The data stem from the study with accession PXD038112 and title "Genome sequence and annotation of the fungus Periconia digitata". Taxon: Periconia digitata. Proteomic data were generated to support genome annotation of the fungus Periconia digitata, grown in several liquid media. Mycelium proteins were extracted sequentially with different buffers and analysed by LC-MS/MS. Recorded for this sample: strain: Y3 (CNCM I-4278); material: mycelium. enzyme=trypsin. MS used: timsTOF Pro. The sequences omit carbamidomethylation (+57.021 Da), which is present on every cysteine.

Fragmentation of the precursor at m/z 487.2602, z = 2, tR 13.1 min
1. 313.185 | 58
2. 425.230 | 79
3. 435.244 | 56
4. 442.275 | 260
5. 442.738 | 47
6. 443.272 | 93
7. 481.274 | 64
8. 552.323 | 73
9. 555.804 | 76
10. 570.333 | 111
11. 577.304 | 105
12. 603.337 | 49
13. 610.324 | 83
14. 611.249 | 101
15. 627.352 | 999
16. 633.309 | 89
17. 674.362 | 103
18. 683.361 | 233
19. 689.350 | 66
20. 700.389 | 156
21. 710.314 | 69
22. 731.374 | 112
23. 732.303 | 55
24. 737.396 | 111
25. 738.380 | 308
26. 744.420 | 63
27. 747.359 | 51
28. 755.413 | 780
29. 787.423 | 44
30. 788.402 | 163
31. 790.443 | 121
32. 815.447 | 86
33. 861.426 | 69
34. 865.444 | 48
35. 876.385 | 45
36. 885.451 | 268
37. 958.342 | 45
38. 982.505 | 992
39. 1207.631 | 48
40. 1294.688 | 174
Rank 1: AFQGQPLGR, 99%
Formula: C43H68N14O12 | Monoisotopic mass: 972.5141 Da | Matched intensity: 43% | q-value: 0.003 | Organism: Periconia digitata | Neutral mass: 972.506 Da | Residues the ladder does not order: A1-F2, P6-R9
Fragment matches:
627.352,y6+
755.413,y7+
738.380,y7-NH3+
885.451,y8-NH3+
442.275,y4+
570.333,y5+
610.324,y6-NH3+